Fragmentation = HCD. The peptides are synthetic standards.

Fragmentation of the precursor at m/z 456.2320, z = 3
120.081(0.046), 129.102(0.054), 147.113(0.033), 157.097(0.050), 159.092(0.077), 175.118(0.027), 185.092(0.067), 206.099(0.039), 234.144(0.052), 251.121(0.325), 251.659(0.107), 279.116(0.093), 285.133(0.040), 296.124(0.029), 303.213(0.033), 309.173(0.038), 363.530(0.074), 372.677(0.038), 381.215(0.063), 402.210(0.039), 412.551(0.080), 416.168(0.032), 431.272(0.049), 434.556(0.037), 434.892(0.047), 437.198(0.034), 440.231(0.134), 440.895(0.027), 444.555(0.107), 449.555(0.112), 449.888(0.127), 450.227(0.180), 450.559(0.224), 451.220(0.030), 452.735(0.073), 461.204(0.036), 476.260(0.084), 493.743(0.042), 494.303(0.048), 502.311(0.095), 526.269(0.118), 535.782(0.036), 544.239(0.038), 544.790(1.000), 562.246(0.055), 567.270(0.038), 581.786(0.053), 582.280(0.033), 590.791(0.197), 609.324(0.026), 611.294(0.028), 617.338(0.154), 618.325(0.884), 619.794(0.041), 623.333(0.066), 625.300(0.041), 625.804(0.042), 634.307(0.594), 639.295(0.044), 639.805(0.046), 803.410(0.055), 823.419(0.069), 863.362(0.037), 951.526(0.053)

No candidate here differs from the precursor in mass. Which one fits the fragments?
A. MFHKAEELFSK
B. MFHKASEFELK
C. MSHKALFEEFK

A; MFHKAEELFSK. Matches among the b and y ions: 16 for A, 8 for B and 2 for C.

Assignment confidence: 99%
Annotated peaks:
immonium F 120.081
y1-H2O 129.102
y1 147.113
y2 234.144
a2 251.121
b2 279.116
internal FH 285.133
y9^3 363.530
b6^2 372.677
y3 381.215
y10^3 412.551
b3 416.168
b7^2 437.198
p-H2O^3 450.227
p-NH3^3 450.559
y8^2 476.260
b8^2 493.743
y4 494.303
b4-H2O 526.269
y9-H2O^2 535.782
y9^2 544.790
b9^2 567.270
y10-H2O^2 609.324
y10^2 618.325
y5 623.333
y7 823.419
y8 951.526
Likely co-fragmented peptide: PSEFTWDAQKR, charge 3, m/z 455.56; its peaks: y1 175.118, b2 185.092, y2 303.213, y3 431.272, b4 461.204, y4 502.311, y5 617.338, b7 863.362